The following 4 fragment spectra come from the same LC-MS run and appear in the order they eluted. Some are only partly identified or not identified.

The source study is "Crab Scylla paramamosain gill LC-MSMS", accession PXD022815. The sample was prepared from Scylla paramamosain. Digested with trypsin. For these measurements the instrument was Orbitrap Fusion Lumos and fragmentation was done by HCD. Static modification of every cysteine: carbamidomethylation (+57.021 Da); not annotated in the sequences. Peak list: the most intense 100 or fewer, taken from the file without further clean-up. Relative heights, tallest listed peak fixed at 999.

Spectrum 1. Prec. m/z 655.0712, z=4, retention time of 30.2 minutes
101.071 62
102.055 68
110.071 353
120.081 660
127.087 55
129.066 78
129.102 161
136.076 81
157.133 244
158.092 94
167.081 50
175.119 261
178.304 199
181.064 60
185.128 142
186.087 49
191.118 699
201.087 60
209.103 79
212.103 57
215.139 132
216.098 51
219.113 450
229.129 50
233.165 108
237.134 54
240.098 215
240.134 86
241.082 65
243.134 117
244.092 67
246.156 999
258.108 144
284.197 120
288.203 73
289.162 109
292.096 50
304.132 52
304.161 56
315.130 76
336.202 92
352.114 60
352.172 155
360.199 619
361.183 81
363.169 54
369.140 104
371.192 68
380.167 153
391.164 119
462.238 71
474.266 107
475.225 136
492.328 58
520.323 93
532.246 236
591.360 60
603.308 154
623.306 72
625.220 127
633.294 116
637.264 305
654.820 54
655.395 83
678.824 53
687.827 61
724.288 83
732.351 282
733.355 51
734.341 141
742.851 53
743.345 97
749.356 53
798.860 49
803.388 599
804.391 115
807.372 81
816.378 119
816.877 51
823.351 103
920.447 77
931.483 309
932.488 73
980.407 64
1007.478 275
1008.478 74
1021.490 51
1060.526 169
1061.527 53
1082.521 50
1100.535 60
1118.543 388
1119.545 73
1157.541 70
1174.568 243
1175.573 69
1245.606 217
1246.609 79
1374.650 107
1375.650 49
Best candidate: AIVVHAGEDDLGAGGHPSSLTTGN(deam)AGGR
Chance of being right: 0.98
Calculated mass: 2616.2528 Da | Mass error: +1.1 ppm | Matched intensity: 31% | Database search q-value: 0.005
Ions assigned: 102.055 -> immonium E, 110.071 -> immonium H, 157.133 -> a2, 158.092 -> y1-NH3, 175.119 -> y1, 185.128 -> b2, 186.087 -> GAG internal, 240.098 -> AGE-H2O internal, 244.092 -> GN(deam)A internal, 258.108 -> AGE internal, 284.197 -> b3, 289.162 -> y3, 336.202 -> VVH internal, 360.199 -> y4, 475.225 -> y5, 492.328 -> a5, 520.323 -> b5, 532.246 -> y6, 591.360 -> b6, 633.294 -> y7, 734.341 -> y8, 749.356 -> y17²⁺, 1007.478 -> b10, 1008.478 -> b10 isotope, 1021.490 -> y11, 1100.535 -> y12-H2O, 1118.543 -> y12, 1119.545 -> y12 isotope

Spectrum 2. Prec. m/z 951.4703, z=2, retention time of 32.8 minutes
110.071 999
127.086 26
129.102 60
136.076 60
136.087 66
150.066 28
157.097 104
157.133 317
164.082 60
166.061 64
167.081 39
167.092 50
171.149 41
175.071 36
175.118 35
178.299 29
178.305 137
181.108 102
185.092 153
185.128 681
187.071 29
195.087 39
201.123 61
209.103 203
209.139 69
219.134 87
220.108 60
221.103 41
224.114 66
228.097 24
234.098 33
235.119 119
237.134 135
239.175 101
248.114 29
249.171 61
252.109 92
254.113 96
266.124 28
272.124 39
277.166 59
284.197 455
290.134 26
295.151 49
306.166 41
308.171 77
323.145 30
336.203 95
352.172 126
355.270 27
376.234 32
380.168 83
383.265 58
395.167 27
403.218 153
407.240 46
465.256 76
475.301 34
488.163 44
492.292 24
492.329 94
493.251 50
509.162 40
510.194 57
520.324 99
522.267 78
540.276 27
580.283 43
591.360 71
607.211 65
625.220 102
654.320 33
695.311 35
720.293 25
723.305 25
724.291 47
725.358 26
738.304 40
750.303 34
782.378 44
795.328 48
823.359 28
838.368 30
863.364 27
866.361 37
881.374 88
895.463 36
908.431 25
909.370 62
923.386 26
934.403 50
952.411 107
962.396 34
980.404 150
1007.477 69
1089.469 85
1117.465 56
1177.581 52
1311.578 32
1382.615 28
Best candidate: AIVVHAGEDDLGAGGHPSSL
Chance of being right: 0.99
Calculated mass: 1900.9279 Da | Mass error: -1.0 ppm | Matched intensity: 63% | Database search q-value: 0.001
Ions assigned: 110.071 -> immonium H, 157.097 -> PS-CO internal, 157.133 -> a2, 167.081 -> PS-H2O internal, 167.092 -> GH-CO internal, 175.071 -> SS internal, 181.108 -> HA-CO internal, 185.092 -> PS internal, 185.128 -> b2, 187.071 -> GE internal, 195.087 -> GH internal, 201.123 -> y2-H2O, 209.103 -> HA internal, 209.139 -> VH-CO internal, 219.134 -> y2, 235.119 -> HP internal, 237.134 -> VH internal, 252.109 -> GGH internal, 254.113 -> PSS-H2O internal, 266.124 -> HAG internal, 272.124 -> PSS internal, 284.197 -> b3, 306.166 -> y3, 308.171 -> VHA internal, 323.145 -> AGGH internal, 336.203 -> VVH internal, 355.270 -> a4, 383.265 -> b4, 395.167 -> HAGE internal, 403.218 -> y4, 407.240 -> VVHA internal, 492.329 -> a5, 520.324 -> b5, 522.267 -> y5-H2O, 540.276 -> y5, 591.360 -> b6, 654.320 -> y7, 725.358 -> y8, 782.378 -> y9, 895.463 -> y10, 1007.477 -> b10, 1177.581 -> b12, 1311.578 -> y14, 1382.615 -> y15

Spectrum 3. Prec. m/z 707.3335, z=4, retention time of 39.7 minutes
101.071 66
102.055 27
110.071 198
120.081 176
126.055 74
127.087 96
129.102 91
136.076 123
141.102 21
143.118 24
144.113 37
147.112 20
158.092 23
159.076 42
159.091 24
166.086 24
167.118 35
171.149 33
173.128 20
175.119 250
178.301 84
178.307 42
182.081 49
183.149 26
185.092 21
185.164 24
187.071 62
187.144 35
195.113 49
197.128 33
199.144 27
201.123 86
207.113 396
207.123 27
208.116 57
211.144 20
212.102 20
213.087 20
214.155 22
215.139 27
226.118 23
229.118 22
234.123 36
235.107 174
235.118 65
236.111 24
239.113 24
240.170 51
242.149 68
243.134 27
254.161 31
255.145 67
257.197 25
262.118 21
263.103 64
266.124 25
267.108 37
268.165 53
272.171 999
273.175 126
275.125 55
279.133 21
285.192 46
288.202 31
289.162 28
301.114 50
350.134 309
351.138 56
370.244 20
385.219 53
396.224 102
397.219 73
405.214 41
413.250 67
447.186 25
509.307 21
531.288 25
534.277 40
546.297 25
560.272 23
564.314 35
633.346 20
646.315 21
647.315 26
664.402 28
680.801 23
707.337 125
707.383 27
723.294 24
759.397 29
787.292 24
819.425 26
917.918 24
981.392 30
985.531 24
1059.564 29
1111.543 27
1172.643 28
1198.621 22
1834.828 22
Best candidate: SFDIPPPPM(ox)DESNPHYKEIVEDPR selected as M+1
Chance of being right: 0.80
Ions assigned: 102.055 -> immonium E, 110.071 -> immonium H, 120.081 -> immonium F, 136.076 -> immonium Y, 158.092 -> y1-NH3, 167.118 -> PP-CO internal, 175.119 -> y1, 183.149 -> IP-CO internal, 185.092 -> DP-CO internal, 195.113 -> PP internal, 201.123 -> DI-CO internal, 207.113 -> a2, 207.123 -> PH-CO internal, 208.116 -> a2 isotope, 211.144 -> IP internal, 212.102 -> NP internal, 213.087 -> DP internal, 215.139 -> EI-CO internal, 229.118 -> DI internal, 235.107 -> b2, 235.118 -> PH internal, 236.111 -> b2 isotope, 243.134 -> EI internal, 254.161 -> y2-H2O, 255.145 -> y2-NH3, 263.103 -> FD internal, 272.171 -> y2, 273.175 -> y2 isotope, 350.134 -> b3, 351.138 -> b3 isotope, 560.272 -> b5, 985.531 -> y8

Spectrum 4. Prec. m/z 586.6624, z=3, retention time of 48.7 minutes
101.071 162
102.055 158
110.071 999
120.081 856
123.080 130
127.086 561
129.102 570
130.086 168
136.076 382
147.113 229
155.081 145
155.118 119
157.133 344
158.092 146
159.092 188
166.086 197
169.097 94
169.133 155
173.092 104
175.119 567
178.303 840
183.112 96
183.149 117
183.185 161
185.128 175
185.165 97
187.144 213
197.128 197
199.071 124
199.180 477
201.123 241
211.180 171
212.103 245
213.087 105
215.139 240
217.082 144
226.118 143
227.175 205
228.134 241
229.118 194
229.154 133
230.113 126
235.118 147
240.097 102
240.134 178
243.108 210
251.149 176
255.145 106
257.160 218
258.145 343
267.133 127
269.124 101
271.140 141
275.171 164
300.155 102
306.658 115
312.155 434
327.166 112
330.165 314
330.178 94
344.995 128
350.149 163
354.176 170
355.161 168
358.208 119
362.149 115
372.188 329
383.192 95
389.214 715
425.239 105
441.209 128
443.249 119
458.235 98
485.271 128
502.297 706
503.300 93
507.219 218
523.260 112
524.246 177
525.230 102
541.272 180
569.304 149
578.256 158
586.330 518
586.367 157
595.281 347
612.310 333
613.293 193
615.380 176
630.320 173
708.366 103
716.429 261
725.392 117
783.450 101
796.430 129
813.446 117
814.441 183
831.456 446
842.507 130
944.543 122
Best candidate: QTGK(carb)TAIAIDTIINQK
Chance of being right: 0.90
Calculated mass: 1756.9683 Da | Mass error: -1.7 ppm | Matched intensity: 38% | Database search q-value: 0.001
Ions assigned: 101.071 -> a1, 129.102 -> y1-H2O, 130.086 -> y1-NH3, 147.113 -> y1, 212.103 -> b2-H2O, 213.087 -> b2-NH3, 230.113 -> b2, 257.160 -> y2-H2O, 258.145 -> y2-NH3, 269.124 -> b3-H2O, 271.140 -> b5-H2O²⁺, 275.171 -> y2, 300.155 -> AID internal, 306.658 -> b6-H2O²⁺, 312.155 -> IDT-H2O internal, 330.165 -> IDT internal, 330.178 -> TGK(carb) internal, 372.188 -> y3-NH3, 389.214 -> y3, 441.209 -> b4-NH3, 443.249 -> IDTI internal, 458.235 -> b4, 485.271 -> y4-NH3, 502.297 -> y4, 503.300 -> y4 isotope, 541.272 -> b5-H2O, 612.310 -> b6-H2O, 613.293 -> b6-NH3, 615.380 -> y5, 630.320 -> b6, 716.429 -> y6, 725.392 -> b7-H2O, 796.430 -> b8-H2O, 813.446 -> y7-H2O, 814.441 -> b8, 831.456 -> y7, 944.543 -> y8